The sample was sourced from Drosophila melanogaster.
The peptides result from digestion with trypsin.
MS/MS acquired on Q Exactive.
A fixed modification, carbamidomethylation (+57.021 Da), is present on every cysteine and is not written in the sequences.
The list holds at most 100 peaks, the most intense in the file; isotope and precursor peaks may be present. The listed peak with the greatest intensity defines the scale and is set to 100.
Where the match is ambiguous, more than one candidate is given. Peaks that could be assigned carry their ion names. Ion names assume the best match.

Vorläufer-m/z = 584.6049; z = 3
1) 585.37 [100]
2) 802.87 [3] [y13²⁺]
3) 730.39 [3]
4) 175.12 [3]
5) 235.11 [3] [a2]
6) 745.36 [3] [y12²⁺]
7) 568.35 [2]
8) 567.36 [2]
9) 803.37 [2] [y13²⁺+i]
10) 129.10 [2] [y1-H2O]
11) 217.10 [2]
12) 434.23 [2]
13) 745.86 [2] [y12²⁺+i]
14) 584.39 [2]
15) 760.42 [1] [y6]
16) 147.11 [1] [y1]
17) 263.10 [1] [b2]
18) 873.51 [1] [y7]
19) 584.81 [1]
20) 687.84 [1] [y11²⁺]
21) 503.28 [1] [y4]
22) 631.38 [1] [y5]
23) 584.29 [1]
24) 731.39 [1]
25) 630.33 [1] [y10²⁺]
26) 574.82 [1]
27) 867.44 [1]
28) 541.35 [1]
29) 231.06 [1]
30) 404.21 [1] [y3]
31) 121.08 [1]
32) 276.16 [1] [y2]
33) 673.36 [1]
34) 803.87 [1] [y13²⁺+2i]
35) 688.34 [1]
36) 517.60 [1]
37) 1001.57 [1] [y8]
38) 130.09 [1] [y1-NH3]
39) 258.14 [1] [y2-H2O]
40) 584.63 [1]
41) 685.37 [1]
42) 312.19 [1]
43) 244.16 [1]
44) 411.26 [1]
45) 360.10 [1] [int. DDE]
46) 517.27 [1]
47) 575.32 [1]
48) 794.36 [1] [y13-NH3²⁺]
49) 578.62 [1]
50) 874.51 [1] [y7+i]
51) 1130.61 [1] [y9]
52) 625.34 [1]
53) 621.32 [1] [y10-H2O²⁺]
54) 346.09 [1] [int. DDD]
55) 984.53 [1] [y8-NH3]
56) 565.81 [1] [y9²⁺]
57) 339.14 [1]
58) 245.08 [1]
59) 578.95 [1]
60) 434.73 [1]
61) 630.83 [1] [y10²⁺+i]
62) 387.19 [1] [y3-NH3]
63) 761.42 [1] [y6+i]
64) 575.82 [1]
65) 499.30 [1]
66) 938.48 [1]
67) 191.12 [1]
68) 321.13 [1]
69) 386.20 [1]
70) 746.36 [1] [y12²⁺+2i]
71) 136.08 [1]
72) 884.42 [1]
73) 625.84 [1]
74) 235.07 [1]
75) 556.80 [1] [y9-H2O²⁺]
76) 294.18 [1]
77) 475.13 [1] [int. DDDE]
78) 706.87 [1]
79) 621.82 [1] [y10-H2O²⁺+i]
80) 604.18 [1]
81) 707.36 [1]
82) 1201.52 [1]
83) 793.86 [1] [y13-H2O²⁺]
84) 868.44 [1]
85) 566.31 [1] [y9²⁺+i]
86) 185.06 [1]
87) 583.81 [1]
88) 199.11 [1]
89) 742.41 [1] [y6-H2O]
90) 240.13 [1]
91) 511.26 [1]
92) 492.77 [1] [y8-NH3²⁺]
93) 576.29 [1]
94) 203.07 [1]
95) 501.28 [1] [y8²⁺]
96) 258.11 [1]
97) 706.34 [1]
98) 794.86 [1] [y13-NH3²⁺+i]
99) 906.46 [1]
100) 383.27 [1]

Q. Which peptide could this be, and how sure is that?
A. FDDDEEQLEKVQEK (secure)

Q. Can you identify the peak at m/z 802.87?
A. The identity of the m/z 802.87 peak is y13²⁺: the last 13 residues (DDDEEQLEKVQEK), charge 2+.

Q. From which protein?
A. ATP-binding cassette sub-family F member 1 (Dmel\CG1703, Q9VYW4), residues 12 to 25.

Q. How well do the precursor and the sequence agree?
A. The m/z calculates to 584.6039, so the error is +1.8 ppm.